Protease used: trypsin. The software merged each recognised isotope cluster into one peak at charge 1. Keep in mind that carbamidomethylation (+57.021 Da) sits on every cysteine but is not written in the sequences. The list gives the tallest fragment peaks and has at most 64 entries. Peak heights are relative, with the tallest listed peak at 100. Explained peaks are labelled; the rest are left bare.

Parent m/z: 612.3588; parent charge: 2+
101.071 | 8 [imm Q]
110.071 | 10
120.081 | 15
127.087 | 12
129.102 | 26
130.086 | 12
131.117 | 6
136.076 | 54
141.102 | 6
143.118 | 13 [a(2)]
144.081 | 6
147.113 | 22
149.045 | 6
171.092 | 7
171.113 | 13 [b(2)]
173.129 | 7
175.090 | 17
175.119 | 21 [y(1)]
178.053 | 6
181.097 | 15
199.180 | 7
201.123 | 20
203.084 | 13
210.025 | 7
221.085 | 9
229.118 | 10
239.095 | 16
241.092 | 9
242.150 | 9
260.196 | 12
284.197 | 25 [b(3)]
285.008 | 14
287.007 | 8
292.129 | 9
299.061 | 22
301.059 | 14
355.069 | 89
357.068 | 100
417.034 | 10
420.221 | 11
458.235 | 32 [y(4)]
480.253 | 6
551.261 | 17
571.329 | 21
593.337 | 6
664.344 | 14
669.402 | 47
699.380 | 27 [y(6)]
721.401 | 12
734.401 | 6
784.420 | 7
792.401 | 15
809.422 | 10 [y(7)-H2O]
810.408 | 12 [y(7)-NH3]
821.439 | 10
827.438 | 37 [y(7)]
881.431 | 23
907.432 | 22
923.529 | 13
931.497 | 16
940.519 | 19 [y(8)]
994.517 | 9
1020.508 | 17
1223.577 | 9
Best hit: GLLLQQLPADR
Conf.: 99%
Modifications: none
Monoisotopic mass: 1222.7034 Da
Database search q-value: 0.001
Order not shown by the fragments: G1-L2, Q6-L7, P8-D10